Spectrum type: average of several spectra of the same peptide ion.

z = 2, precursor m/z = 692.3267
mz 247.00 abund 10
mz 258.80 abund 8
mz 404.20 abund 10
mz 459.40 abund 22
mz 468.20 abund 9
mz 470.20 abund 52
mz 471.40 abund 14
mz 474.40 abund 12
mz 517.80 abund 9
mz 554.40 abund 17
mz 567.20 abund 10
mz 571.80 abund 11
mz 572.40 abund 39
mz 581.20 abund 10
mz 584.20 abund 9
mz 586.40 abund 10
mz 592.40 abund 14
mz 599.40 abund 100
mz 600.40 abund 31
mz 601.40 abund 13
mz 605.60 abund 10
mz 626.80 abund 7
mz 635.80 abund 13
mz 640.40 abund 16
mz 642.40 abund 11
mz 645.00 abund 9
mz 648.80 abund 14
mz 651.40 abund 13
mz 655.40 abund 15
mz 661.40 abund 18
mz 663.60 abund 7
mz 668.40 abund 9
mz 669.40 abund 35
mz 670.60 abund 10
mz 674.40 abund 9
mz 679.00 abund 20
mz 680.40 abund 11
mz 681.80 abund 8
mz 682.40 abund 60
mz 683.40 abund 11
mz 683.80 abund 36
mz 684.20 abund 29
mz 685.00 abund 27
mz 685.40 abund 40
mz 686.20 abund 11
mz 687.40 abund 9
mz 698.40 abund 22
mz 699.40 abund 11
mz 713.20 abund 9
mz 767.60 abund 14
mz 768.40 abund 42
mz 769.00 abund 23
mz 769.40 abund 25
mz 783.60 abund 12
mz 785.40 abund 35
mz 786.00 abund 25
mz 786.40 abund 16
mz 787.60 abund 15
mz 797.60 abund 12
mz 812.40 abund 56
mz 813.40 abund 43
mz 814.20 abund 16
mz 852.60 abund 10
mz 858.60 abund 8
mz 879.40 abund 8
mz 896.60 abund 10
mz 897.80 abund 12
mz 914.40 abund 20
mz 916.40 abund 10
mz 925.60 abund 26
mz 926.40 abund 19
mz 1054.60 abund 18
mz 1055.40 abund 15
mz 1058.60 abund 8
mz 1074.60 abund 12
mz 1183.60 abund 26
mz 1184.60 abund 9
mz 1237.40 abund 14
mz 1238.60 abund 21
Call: SLEELNVEC(+57.02)YK 0.99
PTMs: carbamidomethylation on C9 | Explained intensity: 48% | Order not fixed by the main ion series: S1-L2, Y10-K11
What each peak is:
ion	m/z
y4	599.40
y6	812.40
y3	470.20
b7-NH3	768.40
b5	572.40
precursor-H2O++	683.80
b6-NH3	669.40
b7	785.40
y4 M+1	600.40
y7	925.60
y9	1183.60
b4	459.40
y5	698.40
b8	914.40
y7 M+1	926.40
y8	1054.60
b5-H2O	554.40
y8 M+1	1055.40
y9++	592.40
y3 M+1	471.40
b9	1074.60
y5 M+1	699.40
y5-H2O	680.40
b8-H2O	896.60
b6-NH3 M+1	670.60
b6-H2O	668.40
y9 M+1	1184.60

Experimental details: Taxonomy: Danio rerio. Precursors were fragmented using CID. Expect fragment mass errors of up to 0.5 m/z.